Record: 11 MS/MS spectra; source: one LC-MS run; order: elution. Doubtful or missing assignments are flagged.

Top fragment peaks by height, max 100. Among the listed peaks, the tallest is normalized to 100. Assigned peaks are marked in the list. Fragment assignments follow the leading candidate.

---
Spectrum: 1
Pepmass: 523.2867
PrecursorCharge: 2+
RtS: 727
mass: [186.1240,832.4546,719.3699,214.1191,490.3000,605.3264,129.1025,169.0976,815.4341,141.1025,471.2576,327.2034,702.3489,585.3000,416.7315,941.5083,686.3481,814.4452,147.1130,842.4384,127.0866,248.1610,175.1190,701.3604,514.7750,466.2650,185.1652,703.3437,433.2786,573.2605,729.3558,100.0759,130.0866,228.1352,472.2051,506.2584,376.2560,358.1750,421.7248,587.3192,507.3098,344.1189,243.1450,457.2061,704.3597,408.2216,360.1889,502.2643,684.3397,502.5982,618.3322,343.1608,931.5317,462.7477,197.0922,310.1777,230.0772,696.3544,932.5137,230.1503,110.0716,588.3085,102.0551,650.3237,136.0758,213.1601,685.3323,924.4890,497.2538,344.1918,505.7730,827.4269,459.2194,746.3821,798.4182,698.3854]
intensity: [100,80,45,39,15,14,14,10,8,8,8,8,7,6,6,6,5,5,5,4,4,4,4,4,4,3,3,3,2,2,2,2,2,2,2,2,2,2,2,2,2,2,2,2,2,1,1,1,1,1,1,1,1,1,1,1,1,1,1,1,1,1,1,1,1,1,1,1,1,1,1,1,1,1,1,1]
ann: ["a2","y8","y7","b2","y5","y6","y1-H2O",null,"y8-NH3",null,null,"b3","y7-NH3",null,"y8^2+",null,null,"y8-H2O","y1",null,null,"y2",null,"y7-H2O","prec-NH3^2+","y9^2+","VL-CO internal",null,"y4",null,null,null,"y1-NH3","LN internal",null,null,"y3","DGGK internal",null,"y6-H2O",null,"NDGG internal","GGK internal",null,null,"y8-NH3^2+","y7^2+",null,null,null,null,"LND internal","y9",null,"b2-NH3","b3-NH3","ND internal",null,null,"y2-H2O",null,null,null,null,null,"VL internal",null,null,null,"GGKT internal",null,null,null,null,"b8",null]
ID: NVLNDGGKTK
Certainty: very strong
Other candidates: none in contention

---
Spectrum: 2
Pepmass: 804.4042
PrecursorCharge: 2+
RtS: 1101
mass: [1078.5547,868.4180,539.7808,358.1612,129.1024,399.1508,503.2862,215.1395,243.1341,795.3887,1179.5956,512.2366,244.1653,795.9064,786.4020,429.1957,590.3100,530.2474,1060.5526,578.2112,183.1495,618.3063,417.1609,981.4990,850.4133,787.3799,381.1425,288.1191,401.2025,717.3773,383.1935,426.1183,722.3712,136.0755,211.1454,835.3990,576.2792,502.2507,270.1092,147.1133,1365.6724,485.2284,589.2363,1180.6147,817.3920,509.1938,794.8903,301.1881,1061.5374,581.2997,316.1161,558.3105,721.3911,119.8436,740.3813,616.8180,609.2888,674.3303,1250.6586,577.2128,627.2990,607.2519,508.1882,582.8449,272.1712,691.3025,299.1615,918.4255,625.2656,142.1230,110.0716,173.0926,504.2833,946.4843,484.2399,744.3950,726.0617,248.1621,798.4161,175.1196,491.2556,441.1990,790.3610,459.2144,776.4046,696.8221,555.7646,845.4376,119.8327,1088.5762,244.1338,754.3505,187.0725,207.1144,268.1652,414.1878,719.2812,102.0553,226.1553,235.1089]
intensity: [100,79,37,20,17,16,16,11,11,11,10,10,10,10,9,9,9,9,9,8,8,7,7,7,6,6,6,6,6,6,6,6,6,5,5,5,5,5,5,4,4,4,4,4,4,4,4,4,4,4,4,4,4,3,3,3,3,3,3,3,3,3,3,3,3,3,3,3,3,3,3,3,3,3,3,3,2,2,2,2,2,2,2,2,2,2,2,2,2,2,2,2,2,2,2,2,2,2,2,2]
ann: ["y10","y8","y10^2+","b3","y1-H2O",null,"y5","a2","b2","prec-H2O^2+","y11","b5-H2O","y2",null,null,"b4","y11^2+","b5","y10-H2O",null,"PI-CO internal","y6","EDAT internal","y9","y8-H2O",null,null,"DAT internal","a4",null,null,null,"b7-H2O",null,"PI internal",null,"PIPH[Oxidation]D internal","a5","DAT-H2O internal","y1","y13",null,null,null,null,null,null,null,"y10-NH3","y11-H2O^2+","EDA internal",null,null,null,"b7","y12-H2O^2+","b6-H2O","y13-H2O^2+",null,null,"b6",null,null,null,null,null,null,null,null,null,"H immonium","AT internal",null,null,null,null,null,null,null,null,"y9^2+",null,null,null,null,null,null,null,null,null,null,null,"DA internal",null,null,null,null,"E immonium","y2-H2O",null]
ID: IEDATPIPH[Oxidation]DGTTPK
Certainty: weak
Other candidates: IEDATPIP[Oxidation]HDGTTPK (very weak)

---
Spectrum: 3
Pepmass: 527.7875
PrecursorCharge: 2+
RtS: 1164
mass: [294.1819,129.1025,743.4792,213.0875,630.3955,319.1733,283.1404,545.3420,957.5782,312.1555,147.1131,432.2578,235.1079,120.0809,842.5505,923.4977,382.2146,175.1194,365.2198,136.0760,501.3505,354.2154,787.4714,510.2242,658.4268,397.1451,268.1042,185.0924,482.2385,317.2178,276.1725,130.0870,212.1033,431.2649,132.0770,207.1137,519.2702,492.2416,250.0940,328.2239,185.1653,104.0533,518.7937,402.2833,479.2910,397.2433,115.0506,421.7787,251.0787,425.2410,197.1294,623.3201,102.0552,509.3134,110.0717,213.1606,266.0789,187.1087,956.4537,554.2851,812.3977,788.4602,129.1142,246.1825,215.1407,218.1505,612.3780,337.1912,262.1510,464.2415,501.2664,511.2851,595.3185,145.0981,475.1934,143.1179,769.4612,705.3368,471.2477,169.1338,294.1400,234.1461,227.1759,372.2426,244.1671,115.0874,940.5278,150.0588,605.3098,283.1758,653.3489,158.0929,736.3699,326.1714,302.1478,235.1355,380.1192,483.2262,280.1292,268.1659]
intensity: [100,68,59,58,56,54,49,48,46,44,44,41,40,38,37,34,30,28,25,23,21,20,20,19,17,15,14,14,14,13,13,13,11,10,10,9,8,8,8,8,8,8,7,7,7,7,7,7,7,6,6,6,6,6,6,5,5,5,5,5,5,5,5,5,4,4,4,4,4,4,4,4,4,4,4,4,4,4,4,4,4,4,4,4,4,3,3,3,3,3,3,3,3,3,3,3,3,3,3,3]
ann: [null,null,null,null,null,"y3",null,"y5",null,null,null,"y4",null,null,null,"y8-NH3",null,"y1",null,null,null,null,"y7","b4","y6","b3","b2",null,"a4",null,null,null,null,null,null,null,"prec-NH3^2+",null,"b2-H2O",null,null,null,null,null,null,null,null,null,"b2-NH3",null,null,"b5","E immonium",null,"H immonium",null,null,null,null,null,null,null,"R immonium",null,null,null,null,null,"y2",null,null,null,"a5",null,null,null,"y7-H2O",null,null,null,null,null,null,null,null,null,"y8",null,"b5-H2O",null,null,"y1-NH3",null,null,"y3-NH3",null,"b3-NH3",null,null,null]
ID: NH[Oxidation]EILIGSR
Certainty: strong
Other candidates: none in contention

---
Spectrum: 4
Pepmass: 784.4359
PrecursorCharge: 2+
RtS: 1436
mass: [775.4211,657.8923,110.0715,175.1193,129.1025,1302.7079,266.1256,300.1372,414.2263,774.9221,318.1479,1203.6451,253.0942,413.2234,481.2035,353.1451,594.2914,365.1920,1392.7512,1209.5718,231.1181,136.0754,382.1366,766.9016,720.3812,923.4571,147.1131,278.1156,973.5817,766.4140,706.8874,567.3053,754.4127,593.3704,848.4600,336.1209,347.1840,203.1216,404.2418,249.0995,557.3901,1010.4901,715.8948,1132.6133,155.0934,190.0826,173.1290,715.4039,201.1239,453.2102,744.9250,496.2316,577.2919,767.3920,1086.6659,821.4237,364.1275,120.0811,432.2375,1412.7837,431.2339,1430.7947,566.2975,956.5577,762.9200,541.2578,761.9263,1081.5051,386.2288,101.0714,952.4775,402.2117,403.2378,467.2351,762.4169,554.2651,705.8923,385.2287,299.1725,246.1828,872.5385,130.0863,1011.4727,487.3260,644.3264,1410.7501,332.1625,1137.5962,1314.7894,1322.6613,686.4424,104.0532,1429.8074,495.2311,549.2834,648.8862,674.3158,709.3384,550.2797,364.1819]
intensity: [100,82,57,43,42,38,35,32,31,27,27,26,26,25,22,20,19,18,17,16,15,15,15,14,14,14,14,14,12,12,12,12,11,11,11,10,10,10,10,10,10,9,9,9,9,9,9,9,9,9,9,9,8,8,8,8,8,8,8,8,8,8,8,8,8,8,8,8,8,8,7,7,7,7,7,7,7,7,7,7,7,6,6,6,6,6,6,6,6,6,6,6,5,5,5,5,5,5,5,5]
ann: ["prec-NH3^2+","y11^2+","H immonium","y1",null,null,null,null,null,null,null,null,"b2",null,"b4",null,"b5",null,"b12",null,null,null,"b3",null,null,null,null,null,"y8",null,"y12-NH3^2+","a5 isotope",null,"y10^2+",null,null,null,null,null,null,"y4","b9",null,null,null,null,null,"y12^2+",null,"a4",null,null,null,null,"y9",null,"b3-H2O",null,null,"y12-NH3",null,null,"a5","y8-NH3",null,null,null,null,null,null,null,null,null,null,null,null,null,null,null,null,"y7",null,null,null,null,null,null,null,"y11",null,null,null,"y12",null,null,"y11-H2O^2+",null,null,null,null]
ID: HDEVLTSVELIRR at M+1
Certainty: very strong
Other candidates: none in contention

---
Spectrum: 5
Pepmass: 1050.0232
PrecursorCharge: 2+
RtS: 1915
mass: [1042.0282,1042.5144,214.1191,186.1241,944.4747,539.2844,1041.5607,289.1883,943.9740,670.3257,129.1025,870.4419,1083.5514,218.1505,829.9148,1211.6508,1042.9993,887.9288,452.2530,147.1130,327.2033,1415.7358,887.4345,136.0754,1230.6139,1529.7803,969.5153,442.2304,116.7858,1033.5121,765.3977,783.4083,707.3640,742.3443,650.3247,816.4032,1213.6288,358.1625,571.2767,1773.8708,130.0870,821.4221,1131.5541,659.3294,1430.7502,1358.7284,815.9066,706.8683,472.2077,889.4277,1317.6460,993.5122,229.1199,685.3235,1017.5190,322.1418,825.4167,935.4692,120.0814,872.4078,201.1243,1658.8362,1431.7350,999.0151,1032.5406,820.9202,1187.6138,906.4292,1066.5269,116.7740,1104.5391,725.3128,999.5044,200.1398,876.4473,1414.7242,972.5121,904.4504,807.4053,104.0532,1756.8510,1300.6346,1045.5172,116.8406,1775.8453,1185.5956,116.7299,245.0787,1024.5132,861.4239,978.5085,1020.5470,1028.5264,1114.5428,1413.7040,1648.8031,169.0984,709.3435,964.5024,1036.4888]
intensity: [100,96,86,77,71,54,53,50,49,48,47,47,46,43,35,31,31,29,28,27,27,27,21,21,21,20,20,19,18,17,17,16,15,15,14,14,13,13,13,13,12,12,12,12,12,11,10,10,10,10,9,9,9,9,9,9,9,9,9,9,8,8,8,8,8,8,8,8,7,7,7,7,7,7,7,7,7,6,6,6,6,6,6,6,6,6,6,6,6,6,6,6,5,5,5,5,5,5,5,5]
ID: no peptide assigned

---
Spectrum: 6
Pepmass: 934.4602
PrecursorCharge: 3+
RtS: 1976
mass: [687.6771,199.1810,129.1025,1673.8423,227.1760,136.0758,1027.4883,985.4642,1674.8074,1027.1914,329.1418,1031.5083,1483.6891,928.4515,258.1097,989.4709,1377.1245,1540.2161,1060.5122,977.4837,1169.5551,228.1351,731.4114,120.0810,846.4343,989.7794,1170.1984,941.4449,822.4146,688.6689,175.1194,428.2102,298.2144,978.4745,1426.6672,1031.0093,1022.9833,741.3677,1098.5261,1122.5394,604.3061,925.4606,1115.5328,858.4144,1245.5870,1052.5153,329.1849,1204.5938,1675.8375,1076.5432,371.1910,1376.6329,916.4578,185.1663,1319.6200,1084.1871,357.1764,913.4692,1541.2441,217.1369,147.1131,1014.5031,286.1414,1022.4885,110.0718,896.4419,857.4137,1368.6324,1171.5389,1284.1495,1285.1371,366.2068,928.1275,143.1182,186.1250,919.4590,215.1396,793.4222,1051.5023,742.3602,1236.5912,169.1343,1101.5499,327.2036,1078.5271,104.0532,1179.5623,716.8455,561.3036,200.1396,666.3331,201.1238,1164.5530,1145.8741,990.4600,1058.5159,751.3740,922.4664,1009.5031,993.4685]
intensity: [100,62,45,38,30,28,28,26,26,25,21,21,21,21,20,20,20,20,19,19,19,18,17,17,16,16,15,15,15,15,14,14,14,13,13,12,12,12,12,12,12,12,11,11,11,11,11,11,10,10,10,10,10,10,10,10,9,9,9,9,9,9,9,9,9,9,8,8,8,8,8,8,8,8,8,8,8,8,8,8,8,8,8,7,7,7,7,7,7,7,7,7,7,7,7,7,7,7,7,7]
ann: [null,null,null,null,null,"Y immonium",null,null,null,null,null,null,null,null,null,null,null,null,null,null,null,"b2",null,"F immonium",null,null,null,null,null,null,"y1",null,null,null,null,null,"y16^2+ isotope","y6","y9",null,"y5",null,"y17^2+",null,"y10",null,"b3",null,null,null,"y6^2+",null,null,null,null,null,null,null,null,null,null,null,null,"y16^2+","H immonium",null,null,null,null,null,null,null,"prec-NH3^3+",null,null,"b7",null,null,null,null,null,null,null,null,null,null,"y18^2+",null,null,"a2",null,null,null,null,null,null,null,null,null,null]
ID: LNTLQWYKENTYFLEDHDVTNR at M+2
Certainty: moderate
Other candidates: LNTLQWYKEN[Deamidated]TYFLEDHDVTNR at M+1 (very weak)

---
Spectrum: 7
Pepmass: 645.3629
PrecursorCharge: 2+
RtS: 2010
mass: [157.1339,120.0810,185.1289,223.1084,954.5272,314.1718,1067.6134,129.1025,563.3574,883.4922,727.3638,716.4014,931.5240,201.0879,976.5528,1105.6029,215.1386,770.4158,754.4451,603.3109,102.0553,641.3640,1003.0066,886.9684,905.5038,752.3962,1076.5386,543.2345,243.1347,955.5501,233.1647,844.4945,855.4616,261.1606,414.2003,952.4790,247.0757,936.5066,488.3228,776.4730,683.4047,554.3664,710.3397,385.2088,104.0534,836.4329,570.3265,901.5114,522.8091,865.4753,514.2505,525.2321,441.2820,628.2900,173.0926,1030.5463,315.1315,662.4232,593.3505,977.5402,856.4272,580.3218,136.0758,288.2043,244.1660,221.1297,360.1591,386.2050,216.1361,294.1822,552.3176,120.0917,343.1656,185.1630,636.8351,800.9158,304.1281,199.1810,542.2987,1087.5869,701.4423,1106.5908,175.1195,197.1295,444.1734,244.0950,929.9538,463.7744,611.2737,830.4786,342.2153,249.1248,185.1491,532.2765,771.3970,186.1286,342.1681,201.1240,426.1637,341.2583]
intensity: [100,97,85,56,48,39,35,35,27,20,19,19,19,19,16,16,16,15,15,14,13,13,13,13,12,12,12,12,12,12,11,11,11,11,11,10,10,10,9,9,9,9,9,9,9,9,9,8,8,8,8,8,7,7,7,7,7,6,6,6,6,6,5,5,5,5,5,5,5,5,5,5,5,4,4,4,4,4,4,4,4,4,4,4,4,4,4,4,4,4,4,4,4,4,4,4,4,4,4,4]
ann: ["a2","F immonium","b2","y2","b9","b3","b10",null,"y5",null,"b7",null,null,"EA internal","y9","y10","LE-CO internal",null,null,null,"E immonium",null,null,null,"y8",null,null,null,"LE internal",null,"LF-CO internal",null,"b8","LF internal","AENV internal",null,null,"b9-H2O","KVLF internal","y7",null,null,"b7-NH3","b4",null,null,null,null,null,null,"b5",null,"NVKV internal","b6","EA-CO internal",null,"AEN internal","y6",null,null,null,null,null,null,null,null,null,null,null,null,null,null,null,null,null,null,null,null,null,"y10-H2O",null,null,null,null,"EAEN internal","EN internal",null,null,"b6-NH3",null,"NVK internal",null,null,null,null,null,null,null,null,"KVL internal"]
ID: ALEAENVKVLFG
Certainty: very strong
Other candidates: none in contention

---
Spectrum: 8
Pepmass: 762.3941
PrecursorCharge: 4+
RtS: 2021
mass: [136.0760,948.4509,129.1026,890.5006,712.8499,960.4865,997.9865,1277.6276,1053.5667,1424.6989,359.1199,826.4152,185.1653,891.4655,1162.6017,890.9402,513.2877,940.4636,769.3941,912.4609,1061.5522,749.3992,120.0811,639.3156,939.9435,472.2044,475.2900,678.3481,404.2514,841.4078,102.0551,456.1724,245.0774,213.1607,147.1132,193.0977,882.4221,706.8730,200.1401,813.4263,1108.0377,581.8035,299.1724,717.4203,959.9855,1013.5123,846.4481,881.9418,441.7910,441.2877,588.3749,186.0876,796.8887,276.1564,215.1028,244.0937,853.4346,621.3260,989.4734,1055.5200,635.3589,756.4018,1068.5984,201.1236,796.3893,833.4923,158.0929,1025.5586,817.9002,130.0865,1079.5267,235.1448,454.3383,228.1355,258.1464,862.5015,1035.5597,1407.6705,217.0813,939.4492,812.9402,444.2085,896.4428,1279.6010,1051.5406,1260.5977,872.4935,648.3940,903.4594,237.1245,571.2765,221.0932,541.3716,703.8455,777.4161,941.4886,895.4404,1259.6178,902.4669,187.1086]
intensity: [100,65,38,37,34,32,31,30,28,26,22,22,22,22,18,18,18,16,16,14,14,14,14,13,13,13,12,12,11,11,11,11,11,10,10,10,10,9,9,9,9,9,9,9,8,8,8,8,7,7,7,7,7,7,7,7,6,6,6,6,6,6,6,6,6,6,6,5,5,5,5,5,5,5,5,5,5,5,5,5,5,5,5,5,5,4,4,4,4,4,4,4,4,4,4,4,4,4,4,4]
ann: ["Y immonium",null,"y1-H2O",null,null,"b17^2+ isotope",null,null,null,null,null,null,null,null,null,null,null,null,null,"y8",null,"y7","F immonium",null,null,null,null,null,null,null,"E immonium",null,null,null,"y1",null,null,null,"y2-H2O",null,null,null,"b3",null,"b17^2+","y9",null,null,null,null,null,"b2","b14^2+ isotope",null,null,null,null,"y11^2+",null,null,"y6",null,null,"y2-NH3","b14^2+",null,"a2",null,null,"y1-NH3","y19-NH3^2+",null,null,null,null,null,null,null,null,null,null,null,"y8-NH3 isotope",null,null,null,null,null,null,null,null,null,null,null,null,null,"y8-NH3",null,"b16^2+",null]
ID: NAIVNKDDFSKTEEIVDITYNGNFVAK at M+2
Certainty: strong
Other candidates: none in contention

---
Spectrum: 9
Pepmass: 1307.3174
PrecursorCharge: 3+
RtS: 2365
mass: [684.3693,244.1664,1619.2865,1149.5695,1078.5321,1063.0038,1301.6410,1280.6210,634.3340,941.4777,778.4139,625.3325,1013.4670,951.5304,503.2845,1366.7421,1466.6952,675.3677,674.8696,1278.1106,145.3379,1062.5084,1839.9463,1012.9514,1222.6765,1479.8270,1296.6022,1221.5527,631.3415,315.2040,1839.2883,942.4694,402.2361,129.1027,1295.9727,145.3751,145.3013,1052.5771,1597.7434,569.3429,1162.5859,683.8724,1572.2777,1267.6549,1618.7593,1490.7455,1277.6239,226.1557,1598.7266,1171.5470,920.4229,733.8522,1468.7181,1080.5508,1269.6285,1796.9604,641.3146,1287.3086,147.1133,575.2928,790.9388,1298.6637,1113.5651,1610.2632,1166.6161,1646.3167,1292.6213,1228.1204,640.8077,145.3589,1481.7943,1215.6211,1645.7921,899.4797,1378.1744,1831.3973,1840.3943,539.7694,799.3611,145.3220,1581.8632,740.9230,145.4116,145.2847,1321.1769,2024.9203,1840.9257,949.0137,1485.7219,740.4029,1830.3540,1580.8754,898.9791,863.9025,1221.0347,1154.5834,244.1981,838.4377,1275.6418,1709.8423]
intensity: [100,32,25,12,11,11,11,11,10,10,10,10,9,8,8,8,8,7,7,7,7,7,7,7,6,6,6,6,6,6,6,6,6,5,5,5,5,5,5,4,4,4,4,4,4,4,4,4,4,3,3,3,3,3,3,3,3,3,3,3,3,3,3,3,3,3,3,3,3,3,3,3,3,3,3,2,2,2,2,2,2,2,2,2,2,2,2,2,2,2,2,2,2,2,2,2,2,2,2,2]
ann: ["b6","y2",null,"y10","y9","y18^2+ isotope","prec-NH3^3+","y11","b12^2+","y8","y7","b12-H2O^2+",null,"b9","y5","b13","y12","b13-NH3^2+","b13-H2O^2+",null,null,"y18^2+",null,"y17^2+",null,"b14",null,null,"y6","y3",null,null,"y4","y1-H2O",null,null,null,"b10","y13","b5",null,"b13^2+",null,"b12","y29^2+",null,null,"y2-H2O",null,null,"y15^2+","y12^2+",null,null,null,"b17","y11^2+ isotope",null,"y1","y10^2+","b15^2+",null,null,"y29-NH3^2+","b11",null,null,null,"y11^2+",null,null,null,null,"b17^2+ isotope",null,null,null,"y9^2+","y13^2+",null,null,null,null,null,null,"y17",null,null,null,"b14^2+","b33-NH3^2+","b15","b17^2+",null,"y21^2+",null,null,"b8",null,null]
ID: ALREVDPGLTNTVLTTDVGQNQMWMAHYFQTSAPK
Certainty: very strong
Other candidates: none in contention

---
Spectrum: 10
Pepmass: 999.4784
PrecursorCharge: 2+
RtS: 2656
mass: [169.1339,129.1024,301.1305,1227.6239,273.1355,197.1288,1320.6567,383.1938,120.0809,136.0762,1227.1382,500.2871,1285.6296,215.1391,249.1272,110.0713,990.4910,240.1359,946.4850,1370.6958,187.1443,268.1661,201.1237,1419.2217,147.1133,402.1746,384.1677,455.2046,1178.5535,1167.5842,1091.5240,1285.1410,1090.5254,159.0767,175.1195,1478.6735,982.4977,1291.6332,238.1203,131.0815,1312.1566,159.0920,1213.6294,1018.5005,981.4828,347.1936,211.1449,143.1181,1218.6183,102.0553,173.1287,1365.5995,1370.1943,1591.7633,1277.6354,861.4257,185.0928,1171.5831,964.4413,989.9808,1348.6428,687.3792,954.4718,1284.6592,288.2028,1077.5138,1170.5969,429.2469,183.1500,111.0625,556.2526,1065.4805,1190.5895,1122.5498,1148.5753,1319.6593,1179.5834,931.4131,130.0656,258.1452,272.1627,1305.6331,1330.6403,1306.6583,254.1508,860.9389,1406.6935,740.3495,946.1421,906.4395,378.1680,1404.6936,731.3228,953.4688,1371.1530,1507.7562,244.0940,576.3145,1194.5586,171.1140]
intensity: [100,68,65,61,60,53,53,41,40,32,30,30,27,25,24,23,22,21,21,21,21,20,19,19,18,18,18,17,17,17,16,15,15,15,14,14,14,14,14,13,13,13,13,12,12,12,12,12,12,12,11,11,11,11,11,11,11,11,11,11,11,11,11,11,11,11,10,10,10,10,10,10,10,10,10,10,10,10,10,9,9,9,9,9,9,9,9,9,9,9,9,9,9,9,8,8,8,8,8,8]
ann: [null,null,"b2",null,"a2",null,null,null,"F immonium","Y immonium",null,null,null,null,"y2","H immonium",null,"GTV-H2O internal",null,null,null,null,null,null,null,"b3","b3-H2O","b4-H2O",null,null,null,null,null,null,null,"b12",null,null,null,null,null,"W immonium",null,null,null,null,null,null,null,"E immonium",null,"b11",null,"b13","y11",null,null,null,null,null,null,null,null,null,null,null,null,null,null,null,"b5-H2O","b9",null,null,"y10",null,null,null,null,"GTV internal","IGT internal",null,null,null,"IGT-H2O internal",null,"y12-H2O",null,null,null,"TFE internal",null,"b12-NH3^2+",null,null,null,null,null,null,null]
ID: NWTATFENTHYLIGTVM
Certainty: very strong
Other candidates: none in contention

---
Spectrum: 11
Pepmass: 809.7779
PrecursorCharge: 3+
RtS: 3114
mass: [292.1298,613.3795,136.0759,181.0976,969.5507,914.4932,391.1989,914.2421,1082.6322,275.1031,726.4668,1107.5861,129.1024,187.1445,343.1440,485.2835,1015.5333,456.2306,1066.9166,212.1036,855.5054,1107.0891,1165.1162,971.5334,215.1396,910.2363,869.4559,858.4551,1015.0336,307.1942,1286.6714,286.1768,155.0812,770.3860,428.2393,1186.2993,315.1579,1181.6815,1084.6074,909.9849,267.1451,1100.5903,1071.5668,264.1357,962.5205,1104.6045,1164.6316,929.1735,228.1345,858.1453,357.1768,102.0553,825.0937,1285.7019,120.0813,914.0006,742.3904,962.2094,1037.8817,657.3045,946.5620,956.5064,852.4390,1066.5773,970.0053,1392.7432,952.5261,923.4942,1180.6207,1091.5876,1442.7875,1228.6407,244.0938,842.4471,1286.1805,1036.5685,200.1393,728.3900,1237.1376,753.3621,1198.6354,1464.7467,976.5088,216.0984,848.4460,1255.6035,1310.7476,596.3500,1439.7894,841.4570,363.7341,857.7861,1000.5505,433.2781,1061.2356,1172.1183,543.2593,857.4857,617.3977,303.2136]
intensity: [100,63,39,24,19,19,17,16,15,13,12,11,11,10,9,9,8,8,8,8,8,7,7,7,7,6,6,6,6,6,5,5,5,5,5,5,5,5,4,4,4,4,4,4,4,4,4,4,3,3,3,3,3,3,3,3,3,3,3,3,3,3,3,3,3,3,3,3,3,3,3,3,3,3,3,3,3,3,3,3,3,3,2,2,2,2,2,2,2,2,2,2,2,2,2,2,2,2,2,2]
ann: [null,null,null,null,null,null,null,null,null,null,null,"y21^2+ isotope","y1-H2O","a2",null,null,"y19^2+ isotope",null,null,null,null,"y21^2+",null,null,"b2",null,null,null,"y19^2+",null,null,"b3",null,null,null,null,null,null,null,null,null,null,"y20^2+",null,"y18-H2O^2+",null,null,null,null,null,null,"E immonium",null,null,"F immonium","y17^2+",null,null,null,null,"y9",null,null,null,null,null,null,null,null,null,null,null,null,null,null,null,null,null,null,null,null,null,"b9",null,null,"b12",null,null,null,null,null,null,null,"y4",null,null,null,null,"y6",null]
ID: TLAISDVFEAGEIIDTLAITKGK with a sodium ion in place of a proton (+21.982 Da); the site is not settled
Certainty: weak
Other candidates: none in contention

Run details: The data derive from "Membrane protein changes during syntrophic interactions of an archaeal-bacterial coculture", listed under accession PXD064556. Species in the dataset: Nitratidesulfovibrio vulgaris str. Hildenborough and Methanococcus maripaludis S2. Proteins were subjected to digestion with trypsin. Instrument used: Orbitrap Exploris 480. Fragmentation used: HCD.